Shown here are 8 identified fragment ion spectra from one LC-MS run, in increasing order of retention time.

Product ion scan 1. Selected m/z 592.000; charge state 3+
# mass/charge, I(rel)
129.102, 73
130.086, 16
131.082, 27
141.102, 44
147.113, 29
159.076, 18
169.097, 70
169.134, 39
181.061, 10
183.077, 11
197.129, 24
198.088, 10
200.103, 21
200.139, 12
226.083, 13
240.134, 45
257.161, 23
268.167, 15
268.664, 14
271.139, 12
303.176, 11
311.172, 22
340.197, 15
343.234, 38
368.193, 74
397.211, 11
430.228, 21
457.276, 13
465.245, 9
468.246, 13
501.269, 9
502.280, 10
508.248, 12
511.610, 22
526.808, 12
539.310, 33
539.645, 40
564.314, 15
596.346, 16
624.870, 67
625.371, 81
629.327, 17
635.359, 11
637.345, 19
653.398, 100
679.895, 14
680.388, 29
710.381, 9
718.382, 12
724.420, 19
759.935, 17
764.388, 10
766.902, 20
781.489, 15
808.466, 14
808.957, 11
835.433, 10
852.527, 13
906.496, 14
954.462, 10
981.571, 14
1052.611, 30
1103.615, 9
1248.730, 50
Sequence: GTPAAQPVAEAKPVNPVK, very high, 99%
Assigned peaks: y1-H2O (129.102); y1-NH3 (130.086); a2 (131.082); y1 (147.113); b2 (159.076); int. PAA (240.134); int. PVA (268.167); int. AAQ (271.139); int. PVN (311.172); y3 (343.234); int. PAAQ (368.193); int. PVAE (397.211); y4 (457.276); int. PAAQP (465.245); int. PVAEA (468.246); b6-H2O (508.248); y10(2+) (526.808); y16(3+) (539.310); y16(3+) M+1 (539.645); int. PAAQPV (564.314); y12(2+) (624.870); y12(2+) M+1 (625.371); y6 (653.398); y13-H2O(2+) (679.895); y13-NH3(2+) (680.388); y14(2+) (724.420); y15(2+) (759.935); y7 (781.489); y16(2+) (808.466); y8 (852.527); y9 (981.571); y10 (1052.611); y12 (1248.730)

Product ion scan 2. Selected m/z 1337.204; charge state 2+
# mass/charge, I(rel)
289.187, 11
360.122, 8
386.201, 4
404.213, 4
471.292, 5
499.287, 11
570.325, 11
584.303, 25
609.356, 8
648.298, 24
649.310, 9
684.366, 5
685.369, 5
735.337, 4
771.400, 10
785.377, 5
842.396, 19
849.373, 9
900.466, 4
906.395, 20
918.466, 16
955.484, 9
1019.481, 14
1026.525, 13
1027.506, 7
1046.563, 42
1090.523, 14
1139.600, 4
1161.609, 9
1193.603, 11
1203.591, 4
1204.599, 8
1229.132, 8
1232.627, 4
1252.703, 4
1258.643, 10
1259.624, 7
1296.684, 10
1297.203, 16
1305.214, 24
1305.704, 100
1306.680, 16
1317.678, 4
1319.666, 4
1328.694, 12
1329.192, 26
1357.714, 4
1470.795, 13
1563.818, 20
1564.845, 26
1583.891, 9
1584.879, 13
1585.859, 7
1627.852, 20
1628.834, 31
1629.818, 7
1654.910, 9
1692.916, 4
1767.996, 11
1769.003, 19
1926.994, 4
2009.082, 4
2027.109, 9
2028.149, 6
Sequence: KGAELANSFKPDVIIALGGGSPM(ox)DAAK, very high, 99%
Assigned peaks: y3 (289.187); int. PM(ox)D (360.122); b4 (386.201); y4 (404.213); a5 (471.292); b5 (499.287); b6 (570.325); y6-CH4SO (584.303); int. PDVIIA (609.356); y6 (648.298); b7 (684.366); y7 (735.337); b8 (771.400); y9-CH4SO (785.377); y10-CH4SO (842.396); y9 (849.373); b9-H2O (900.466); y10 (906.395); b9 (918.466); y11-CH4SO (955.484); y11 (1019.481); y12-CH4SO (1026.525); b10 (1046.563); y12 (1090.523); y13-CH4SO (1139.600); y13 (1203.591); b12 (1258.643); prec-NH3(2+) (1328.694); prec-NH3(2+) M+1 (1329.192); b13 (1357.714); b14 (1470.795); b15 (1583.891); y17 (1627.852); b16 (1654.910); b17 (1767.996); b17 M+1 (1769.003); b21-NH3 (2009.082)

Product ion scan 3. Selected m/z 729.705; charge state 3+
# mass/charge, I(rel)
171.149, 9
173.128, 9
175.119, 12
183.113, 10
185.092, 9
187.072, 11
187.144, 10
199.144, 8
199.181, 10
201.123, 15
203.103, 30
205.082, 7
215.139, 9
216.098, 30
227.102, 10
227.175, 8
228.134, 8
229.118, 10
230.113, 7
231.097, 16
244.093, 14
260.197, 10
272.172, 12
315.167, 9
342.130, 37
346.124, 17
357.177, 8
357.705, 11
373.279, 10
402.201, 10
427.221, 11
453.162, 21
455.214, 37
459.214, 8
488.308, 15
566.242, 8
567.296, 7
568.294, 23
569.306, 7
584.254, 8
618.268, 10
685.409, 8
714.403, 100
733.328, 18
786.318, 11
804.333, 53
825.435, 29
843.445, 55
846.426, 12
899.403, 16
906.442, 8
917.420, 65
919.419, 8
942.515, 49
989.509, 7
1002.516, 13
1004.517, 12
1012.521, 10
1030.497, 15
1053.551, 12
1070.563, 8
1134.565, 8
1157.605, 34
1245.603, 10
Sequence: SDKASEGELLSQVEPEDLIK, very high, 99%
Assigned peaks: int. LS-CO (173.128); int. LS-H2O (183.113); int. EG (187.072); y3(2+) (187.144); int. LL-CO (199.181); int. LS (201.123); int. SQ (216.098); int. EP (227.102); int. LL (227.175); int. QV (228.134); int. VE (229.118); y2 (260.197); int. DKA (315.167); int. PED (342.130); int. QVE (357.177); y6(2+) (357.705); y3 (373.279); b4 (402.201); int. VEPE (455.214); b9(2+) (459.214); y4 (488.308); int. PEDLI (568.294); b6 (618.268); y6 (714.403); b8-H2O (786.318); b8 (804.333); y7-H2O (825.435); y7 (843.445); b9-H2O (899.403); b9 (917.420); y8 (942.515); b10 (1030.497); y9-NH3 (1053.551); y9 (1070.563); y10 (1157.605); b12 (1245.603)
Apparently also in the isolation window: TEDMDQMAEMGVAAHWAYK, charge 3, m/z 728.64; its peaks: b2 (231.097); b3 (346.124); y4 (567.296); y7 (846.426); y9 (1002.516)

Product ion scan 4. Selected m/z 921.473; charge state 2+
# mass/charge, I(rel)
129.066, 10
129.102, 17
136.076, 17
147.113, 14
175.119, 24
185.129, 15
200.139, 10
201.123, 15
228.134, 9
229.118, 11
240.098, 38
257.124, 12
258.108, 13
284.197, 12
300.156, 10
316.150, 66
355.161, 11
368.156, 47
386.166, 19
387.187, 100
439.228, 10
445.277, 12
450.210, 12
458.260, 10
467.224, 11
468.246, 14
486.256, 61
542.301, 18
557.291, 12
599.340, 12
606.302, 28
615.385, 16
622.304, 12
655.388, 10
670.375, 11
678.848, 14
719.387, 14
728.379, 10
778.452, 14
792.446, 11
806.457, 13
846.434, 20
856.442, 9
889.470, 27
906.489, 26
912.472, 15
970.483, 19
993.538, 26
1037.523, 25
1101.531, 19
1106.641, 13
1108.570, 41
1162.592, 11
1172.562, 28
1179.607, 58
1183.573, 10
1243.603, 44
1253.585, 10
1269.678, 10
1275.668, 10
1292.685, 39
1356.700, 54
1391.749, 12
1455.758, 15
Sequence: SDLAVIAAMNHIGVAM(ox)GR, very high, 98%
Assigned peaks: y1 (175.119); int. LA (185.129); int. DL-CO (201.123); int. GVA (228.134); int. DL (229.118); int. LAV (284.197); int. DLA (300.156); b3 (316.150); b4 (387.187); y4 (450.210); a5 (458.260); b5-H2O (468.246); b5 (486.256); y6-CH4SO (542.301); b6 (599.340); y6 (606.302); y12(2+) (622.304); y7-CH4SO (655.388); b7 (670.375); y13(2+) (678.848); y7 (719.387); y14(2+) (728.379); y8-CH4SO (792.446); y8 (856.442); prec-CH4SO(2+) (889.470); y9-CH4SO (906.489); prec-H2O(2+) (912.472); y9 (970.483); y10-CH4SO (1037.523); y10 (1101.531); y11-CH4SO (1108.570); y11 (1172.562); y12-CH4SO (1179.607); y12 (1243.603); y13-CH4SO (1292.685); y13 (1356.700); y14-CH4SO (1391.749); y14 (1455.758)

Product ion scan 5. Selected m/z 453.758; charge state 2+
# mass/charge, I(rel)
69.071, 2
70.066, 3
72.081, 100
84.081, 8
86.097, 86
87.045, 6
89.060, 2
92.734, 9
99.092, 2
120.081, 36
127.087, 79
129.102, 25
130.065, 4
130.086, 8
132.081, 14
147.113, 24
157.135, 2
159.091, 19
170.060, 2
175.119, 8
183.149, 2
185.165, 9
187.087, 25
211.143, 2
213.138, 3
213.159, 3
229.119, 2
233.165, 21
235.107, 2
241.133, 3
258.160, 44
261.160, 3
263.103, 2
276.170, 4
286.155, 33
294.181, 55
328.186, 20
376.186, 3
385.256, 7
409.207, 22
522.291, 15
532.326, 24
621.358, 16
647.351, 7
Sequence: VWVIDFK, very high, 99%
Assigned peaks: imm. V (72.081); imm. K-NH3 (84.081); imm. L/I (86.097); imm. F (120.081); y1-H2O (129.102); y1-NH3 (130.086); y1 (147.113); imm. W (159.091); int. VI-CO (185.165); int. VI (213.159); int. ID (229.119); int. DF-CO (235.107); a2 (258.160); int. DF (263.103); y2-H2O (276.170); b2 (286.155); y2 (294.181); int. VID (328.186); y3 (409.207); y4 (522.291); y5 (621.358)
Apparently also in the isolation window: IFDFPLR, charge 2, m/z 454.26; its peaks: y1 (175.119); b2 (261.160); b3 (376.186); y3 (385.256); y4 (532.326); y5 (647.351)

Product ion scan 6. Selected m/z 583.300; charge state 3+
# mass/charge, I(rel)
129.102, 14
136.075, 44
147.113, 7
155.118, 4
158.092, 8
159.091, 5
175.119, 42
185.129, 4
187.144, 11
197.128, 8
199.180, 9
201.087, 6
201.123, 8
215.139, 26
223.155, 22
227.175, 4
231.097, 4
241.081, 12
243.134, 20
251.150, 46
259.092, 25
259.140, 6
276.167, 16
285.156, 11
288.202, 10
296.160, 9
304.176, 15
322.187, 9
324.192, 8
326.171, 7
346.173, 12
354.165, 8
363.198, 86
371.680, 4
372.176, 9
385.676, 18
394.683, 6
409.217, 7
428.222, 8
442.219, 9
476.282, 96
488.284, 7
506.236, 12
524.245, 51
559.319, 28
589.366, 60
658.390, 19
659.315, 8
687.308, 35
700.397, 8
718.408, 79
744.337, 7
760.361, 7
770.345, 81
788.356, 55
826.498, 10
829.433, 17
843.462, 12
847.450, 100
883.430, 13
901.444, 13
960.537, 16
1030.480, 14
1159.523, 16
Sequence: HLASDYTIEEILSTR, very high, 99%
Assigned peaks: imm. Y (136.075); y1-NH3 (158.092); y1 (175.119); int. LA (185.129); int. TI-CO (187.144); int. TI-H2O (197.128); int. IL-CO (199.180); int. LS (201.123); int. TI (215.139); a2 (223.155); int. IL (227.175); int. EE-CO (231.097); int. EE-H2O (241.081); int. IE (243.134); b2 (251.150); int. EE (259.092); y2-NH3 (259.140); y2 (276.167); b3-H2O (304.176); b3 (322.187); y3-NH3 (346.173); int. IEE-H2O (354.165); y3 (363.198); int. IEE (372.176); b7-H2O(2+) (385.676); b7(2+) (394.683); b4 (409.217); b8-H2O(2+) (442.219); y4 (476.282); b5-H2O (506.236); b5 (524.245); y5 (589.366); a6 (659.315); b6 (687.308); y6-H2O (700.397); y6 (718.408); a7 (760.361); b7-H2O (770.345); b7 (788.356); y7-H2O (829.433); y7 (847.450); b8-H2O (883.430); b8 (901.444); y8 (960.537); b9 (1030.480); b10 (1159.523)

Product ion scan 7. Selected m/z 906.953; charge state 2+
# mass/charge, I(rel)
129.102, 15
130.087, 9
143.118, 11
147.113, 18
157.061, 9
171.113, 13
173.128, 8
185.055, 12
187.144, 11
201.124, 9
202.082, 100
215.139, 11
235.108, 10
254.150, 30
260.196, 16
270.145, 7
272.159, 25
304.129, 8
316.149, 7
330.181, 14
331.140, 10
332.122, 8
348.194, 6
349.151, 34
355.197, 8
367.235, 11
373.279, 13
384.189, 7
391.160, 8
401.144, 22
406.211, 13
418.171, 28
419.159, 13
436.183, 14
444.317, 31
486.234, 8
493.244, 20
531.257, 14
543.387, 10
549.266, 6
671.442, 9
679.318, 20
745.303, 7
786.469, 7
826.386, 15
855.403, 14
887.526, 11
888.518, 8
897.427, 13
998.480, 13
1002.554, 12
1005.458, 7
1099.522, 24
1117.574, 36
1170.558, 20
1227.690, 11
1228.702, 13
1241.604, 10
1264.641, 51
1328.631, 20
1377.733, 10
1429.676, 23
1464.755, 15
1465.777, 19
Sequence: SNFSLFDDTDQVALLK, very high, 99%
Assigned peaks: y1-H2O (129.102); y1-NH3 (130.087); int. VA-CO (143.118); y1 (147.113); int. VA (171.113); int. SL-CO (173.128); b2-NH3 (185.055); int. SL (201.124); b2 (202.082); int. FS (235.108); y2 (260.196); int. FSL-H2O (330.181); b3-H2O (331.140); b3-NH3 (332.122); int. FSL (348.194); b3 (349.151); y3 (373.279); b4-H2O (418.171); b4-NH3 (419.159); b4 (436.183); y4 (444.317); b5-H2O (531.257); y5 (543.387); b5 (549.266); y6 (671.442); y7 (786.469); y8 (887.526); y9 (1002.554); y10 (1117.574); y11 (1264.641); y12 (1377.733); y13 (1464.755)

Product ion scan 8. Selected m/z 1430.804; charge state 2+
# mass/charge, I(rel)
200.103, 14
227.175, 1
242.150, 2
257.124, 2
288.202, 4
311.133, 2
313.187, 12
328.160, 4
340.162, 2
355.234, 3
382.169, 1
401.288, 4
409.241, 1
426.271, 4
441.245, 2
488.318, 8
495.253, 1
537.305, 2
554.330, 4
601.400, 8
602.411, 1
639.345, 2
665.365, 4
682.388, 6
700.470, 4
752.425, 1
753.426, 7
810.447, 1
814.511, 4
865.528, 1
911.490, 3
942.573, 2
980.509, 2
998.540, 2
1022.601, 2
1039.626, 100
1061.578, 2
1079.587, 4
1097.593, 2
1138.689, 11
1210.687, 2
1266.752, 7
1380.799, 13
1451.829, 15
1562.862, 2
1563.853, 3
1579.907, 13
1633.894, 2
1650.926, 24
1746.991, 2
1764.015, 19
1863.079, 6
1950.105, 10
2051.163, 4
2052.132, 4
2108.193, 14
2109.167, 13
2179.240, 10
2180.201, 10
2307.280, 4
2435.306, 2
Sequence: AQILQQAGTSVLAQANQVPQNVLSLLR, very high, 99%
Assigned peaks: b2 (200.103); int. IL (227.175); int. QI (242.150); int. QQ (257.124); y2 (288.202); b3 (313.187); int. QQA (328.160); int. PQN (340.162); int. QIL (355.234); y3 (401.288); b4-NH3 (409.241); b4 (426.271); int. LQQA (441.245); y4 (488.318); b5-NH3 (537.305); b5 (554.330); y5 (601.400); int. PQNVLS (639.345); b6-NH3 (665.365); b6 (682.388); y6 (700.470); b7 (753.426); b8 (810.447); y7 (814.511); b9 (911.490); y8 (942.573); b10-H2O (980.509); y9-NH3 (1022.601); y9 (1039.626); b11-H2O (1079.587); b11 (1097.593); y10 (1138.689); b12 (1210.687); y11 (1266.752); y12 (1380.799); y13 (1451.829); y14-NH3 (1562.862); y14-NH3 M+1 (1563.853); y14 (1579.907); y15-NH3 (1633.894); y15 (1650.926); y16-NH3 (1746.991); y16 (1764.015); y17 (1863.079); y18 (1950.105); y19 (2051.163); y20 (2108.193); y21 (2179.240); y22 (2307.280)

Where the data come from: The sample was taken from Salmonella enterica subsp. enterica serovar Cerro. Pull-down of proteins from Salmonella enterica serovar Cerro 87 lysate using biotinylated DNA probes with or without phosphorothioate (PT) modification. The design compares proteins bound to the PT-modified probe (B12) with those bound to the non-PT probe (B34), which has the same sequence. Experimental condition: strain: Cerro 87; material: cell lysate pull-down; medium: LB; treatment: PT-modified DNA probe B12 pull-down. The digestion used trypsin. Mass spectrometer: Q Exactive.